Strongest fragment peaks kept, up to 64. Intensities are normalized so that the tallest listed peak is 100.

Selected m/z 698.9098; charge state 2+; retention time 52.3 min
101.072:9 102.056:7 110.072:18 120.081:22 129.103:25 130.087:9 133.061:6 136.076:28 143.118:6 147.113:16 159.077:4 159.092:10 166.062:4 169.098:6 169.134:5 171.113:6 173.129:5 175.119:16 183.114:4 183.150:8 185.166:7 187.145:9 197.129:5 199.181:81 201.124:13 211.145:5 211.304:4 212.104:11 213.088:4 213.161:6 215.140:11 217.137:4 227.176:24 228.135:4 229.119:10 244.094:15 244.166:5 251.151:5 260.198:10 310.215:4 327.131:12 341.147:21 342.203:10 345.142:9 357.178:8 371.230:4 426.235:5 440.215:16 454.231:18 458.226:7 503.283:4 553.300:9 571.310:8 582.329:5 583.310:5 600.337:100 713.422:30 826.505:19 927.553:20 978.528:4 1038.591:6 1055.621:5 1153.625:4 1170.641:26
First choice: LIDQTLLPNELK, 99%
Modifications: none
Molecular formula: C63H109N15O20
Theoretical neutral mass: 1395.7973 Da
Precursor mass error: +5.5 ppm
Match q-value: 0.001
Neutral mass: 1395.805 Da
Stretches of unproven order: N9-E10
Assignments:
m/z 147.11: y1
m/z 260.20: y2
m/z 503.28: y4
m/z 600.34: y5
m/z 713.42: y6
m/z 826.51: y7
m/z 927.55: y8
m/z 1055.62: y9
m/z 1170.64: y10
m/z 227.18: b2
m/z 342.20: b3
m/z 571.31: b5
m/z 129.10: y1-H2O
m/z 130.09: y1-NH3
m/z 371.23: y3-H2O
m/z 582.33: y5-H2O
m/z 583.31: y5-NH3
m/z 1038.59: y9-NH3
m/z 553.30: b5-H2O
m/z 199.18: a2
m/z 183.15: LP-CO internal
m/z 187.15: TL-CO internal
m/z 197.13: TL-H2O internal
m/z 201.12: ID-CO internal
m/z 211.15: LP internal
m/z 212.10: PN internal
m/z 215.14: TL internal
m/z 229.12: ID internal
m/z 244.09: DQ internal
m/z 327.13: DQT-H2O internal
m/z 341.15: PNE internal
m/z 345.14: DQT internal
m/z 357.18: IDQ internal
m/z 454.23: LPNE internal
m/z 458.23: IDQT internal
m/z 101.07: imm(Q)
m/z 102.06: imm(E)

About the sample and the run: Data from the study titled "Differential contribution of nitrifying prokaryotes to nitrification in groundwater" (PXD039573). Conditions of this sample: material: groundwater filter biomass (0.2 µm); setting: karstic carbonate rock aquifer groundwater; extract: phenol-chloroform protein extract, in-gel tryptic digest. Cleavage enzyme: trypsin. Acquired on Q Exactive HF with HCD.